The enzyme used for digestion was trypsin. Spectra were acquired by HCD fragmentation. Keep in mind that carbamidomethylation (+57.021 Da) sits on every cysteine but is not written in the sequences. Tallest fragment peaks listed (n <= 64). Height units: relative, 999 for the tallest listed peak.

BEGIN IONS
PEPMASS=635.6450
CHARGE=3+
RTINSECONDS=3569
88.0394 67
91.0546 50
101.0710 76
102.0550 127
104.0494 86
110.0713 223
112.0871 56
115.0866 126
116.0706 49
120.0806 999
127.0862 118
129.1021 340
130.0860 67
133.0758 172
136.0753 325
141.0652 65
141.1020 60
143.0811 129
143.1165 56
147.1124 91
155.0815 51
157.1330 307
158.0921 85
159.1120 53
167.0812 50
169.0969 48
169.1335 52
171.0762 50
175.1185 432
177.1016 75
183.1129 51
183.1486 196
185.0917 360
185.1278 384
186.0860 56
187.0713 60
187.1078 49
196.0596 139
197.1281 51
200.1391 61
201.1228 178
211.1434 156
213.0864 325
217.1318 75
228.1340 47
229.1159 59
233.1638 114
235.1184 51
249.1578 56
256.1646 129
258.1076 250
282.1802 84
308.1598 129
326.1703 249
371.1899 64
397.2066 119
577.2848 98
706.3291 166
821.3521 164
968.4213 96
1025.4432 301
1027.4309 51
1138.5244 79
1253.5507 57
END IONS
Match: DPLALAADLGFDENCKR (99%)
Modifications: only the fixed ones
Precursor error: +1.8 ppm
Share of listed intensity explained: 67%
Bonds covered: 11 of 16
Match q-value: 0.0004
Annotated peaks: 88.04 = a1, 102.06 = immonium E, 112.09 = immonium R-NH3, 115.09 = int AA-CO, 120.08 = immonium F, 143.08 = int AA, 157.13 = int LA-CO, 158.09 = y1-NH3, 175.12 = y1, 183.15 = int PL-CO, 185.09 = a2, 185.13 = int LA, 187.07 = int AD, 201.12 = int DL-CO, 211.14 = int PL, 213.09 = b2, 229.12 = int DL, 256.16 = int ALA, 258.11 = int AAD, 282.18 = int PLA, 308.16 = b3-H2O, 326.17 = b3, 371.19 = int LAAD, 397.21 = b4, 577.28 = y4, 706.33 = y5, 821.35 = y6, 968.42 = y7, 1025.44 = y8, 1138.52 = y9, 1253.55 = y10